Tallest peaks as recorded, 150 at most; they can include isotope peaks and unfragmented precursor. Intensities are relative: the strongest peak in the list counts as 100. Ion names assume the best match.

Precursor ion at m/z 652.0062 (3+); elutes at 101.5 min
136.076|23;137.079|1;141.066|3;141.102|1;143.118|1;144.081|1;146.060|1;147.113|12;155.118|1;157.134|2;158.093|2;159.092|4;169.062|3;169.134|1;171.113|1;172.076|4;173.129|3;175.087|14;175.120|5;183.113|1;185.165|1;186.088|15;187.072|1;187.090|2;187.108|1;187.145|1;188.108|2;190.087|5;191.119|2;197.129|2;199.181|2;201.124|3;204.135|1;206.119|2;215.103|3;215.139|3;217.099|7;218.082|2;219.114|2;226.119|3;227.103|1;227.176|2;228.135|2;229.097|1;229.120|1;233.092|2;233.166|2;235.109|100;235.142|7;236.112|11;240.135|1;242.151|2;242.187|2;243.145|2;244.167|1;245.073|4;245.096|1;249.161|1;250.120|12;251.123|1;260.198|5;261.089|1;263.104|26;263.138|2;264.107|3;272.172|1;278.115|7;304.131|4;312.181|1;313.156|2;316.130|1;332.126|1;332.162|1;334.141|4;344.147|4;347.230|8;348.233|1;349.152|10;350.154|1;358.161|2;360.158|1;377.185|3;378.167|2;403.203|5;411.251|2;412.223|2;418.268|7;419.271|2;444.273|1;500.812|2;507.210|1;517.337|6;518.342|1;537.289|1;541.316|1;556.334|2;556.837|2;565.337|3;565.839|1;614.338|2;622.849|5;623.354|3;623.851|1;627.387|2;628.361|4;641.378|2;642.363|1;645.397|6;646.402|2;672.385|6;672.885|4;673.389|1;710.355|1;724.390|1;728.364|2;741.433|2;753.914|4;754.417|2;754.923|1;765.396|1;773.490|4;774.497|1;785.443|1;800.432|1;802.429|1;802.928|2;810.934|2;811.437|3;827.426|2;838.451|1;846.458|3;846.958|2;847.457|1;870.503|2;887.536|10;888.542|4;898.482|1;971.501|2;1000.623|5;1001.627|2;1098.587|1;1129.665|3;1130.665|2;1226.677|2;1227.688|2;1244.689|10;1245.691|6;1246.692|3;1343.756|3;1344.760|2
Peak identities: 136.076 (immonium Y), 137.079 (immonium Y isotope), 143.118 (int. VA-CO), 147.113 (y1), 158.093 (int. AN-CO), 171.113 (int. VA), 186.088 (int. AN), 187.090 (int. AN isotope), 187.108 (int. VD-CO), 191.119 (int. FA-CO), 201.124 (y4-NH3++), 215.103 (int. VD), 219.114 (int. FA), 228.135 (int. IN), 235.109 (a2), 236.112 (a2 isotope), 242.187 (y2-H2O), 243.145 (int. NK), 245.096 (b2-H2O), 250.120 (int. NY-CO), 251.123 (int. NY-CO isotope), 260.198 (y2), 263.104 (b2), 263.138 (int. YV), 264.107 (b2 isotope), 278.115 (int. NY), 316.130 (b3-H2O), 334.141 (b3), 344.147 (int. VDE), 347.230 (y3), 348.233 (y3 isotope), 349.152 (int. ANY), 350.154 (int. ANY isotope), 358.161 (int. DEI), 377.185 (int. NYV), 378.167 (int. YVD), 418.268 (y4), 419.271 (y4 isotope), 444.273 (y8++), 500.812 (y9++), 507.210 (int. YVDE), 517.337 (y5), 518.342 (y5 isotope), 556.334 (y10-H2O++), 556.837 (y10-H2O++ isotope), 565.337 (y10++), 565.839 (y10++ isotope), 614.338 (y11-NH3++), 622.849 (y11++), 623.354 (y11++ isotope), 623.851 (y11++ 2nd isotope), 627.387 (y6-H2O), 645.397 (y6), 646.402 (y6 isotope), 672.385 (y12++), 672.885 (y12++ isotope), 673.389 (y12++ 2nd isotope), 753.914 (y13++), 754.417 (y13++ isotope), 754.923 (y13++ 2nd isotope), 773.490 (y7), 774.497 (y7 isotope), 802.429 (y14-NH3++), 802.928 (y14-NH3++ isotope), 810.934 (y14++), 811.437 (y14++ isotope), 846.458 (y15++), 846.958 (y15++ isotope), 847.457 (y15++ 2nd isotope), 870.503 (y8-NH3), 887.536 (y8), 888.542 (y8 isotope), 1000.623 (y9), 1001.627 (y9 isotope), 1129.665 (y10), 1130.665 (y10 isotope), 1226.677 (y11-H2O), 1227.688 (y11-H2O isotope), 1244.689 (y11), 1245.691 (y11 isotope), 1246.692 (y11 2nd isotope), 1343.756 (y12), 1344.760 (y12 isotope)
What it could be: {"DFANYVDEINKQVASLK": "near certain, 99%"}
Formula: C87H136N22O29
Monoisotopic mass: 1952.9844 Da
Cleavages seen: 15 of 16
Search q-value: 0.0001
Measured neutral mass: 1952.997 Da

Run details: Organisms in this study: Candidatus Kuenenia stuttgartensis and Candidatus Brocadia sapporoensis. Experimental condition: material: enrichment culture biomass. Protein cleavage by trypsin. Instrument = Q Exactive; fragmentation = HCD.